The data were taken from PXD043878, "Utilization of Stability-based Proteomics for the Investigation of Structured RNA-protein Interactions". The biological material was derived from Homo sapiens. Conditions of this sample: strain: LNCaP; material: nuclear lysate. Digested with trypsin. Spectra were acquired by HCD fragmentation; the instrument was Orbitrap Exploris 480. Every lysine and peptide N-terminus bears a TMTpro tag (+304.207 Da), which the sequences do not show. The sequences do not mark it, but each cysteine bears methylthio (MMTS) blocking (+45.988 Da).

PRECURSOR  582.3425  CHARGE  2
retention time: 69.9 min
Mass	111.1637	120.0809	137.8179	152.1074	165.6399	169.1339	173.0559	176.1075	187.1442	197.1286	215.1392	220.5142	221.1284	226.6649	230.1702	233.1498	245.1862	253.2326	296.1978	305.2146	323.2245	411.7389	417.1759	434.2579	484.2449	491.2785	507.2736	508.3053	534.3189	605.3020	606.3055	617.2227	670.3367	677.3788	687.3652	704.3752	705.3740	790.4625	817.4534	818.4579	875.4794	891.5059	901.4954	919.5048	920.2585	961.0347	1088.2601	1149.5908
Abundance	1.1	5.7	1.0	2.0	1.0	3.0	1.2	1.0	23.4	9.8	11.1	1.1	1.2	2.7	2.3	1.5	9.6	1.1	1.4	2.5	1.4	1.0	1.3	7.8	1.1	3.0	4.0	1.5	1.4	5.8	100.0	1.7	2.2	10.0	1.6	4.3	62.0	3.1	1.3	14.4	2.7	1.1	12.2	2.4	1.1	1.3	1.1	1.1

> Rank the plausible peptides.
EGDVLTLL
ID confidence: strong
Competing matches: EGDVITII (very weak)

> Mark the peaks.
173.0559 GD internal, 187.1442 LT-CO internal, 197.1286 LT-H2O internal, 215.1392 LT internal, 245.1862 y2, 305.2146 cleaved tag, 434.2579 b1, 491.2785 b2, 606.3055 b3, 677.3788 a4, 687.3652 b4-H2O, 705.3740 b4, 790.4625 a5, 818.4579 b5, 891.5059 a6, 901.4954 b6-H2O, 919.5048 b6

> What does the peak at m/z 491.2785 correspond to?
m/z 491.2785 is labelled b2, which refers to the first 2 residues (EG), charge 1+.

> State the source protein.
Small ribosomal subunit protein eS28 (RPS28, P62857), residues 52 to 59; number of other genes with the same peptide: 1.

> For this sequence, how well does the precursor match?
With a calculated m/z of 582.3458, the error comes to -5.6 ppm.